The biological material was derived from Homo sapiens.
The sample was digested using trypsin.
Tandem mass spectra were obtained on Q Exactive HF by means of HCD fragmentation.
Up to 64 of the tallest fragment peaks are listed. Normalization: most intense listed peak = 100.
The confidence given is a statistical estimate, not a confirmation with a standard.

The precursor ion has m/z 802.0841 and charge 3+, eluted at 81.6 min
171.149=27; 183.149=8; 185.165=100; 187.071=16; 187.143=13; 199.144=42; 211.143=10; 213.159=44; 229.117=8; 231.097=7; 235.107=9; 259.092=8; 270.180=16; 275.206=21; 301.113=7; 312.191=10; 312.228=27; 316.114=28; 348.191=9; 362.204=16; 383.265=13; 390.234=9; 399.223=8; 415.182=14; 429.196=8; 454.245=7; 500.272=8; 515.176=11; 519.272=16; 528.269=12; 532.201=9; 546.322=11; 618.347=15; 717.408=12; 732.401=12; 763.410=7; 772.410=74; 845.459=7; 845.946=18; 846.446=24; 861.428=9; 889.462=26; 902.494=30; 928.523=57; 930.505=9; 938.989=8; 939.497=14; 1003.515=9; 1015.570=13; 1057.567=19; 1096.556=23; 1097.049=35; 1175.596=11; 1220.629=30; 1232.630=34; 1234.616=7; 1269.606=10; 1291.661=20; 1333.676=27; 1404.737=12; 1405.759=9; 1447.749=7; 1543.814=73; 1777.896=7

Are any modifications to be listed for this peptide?
Yes, this peptide has carbamidomethylation on C13.

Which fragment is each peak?
275.21 -> y2, 390.23 -> y3, 519.27 -> y4, 618.35 -> y5, 717.41 -> y6, 845.46 -> y7, 902.49 -> y8, 1015.57 -> y9, 1175.60 -> y10, 1232.63 -> y11, 1333.68 -> y12, 1543.81 -> y14, 772.41 -> y14^2+, 845.95 -> y15^2+, 1777.90 -> y16, 889.46 -> y16^2+, 938.99 -> y17^2+, 1003.52 -> y18^2+, 1096.56 -> y20^2+, 213.16 -> b2, 270.18 -> b3, 399.22 -> b4, 528.27 -> b5, 861.43 -> b8, 763.41 -> y14-H2O^2+, 185.17 -> a2, 500.27 -> a5, 171.15 -> internal-VV-CO, 183.15 -> internal-PL-CO, 187.07 -> internal-GE, 199.14 -> internal-VV, 211.14 -> internal-PL, 229.12 -> internal-EV, 231.10 -> internal-EE-CO, 235.11 -> internal-SF, 259.09 -> internal-EE, 312.19 -> internal-PLT, 316.11 -> internal-GEE, 415.18 -> internal-GEEV, 429.20 -> internal-LGEE, 846.45 -> y15^2+ M+1, 939.50 -> y17^2+ M+1, 1097.05 -> y20^2+ M+1

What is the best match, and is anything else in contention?
VLGEEVSFPLTGC[Carbamidomethyl]LGQVVEDKK - very high

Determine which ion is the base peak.
At m/z 185.165 the ion is a2, which denotes the first 2 residues (VL), charge 1+, minus CO.

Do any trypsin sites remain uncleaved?
Count: 1. Location: after K21.

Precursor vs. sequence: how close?
Compared with the calculated m/z (802.0858), the error amounts to -2.1 ppm.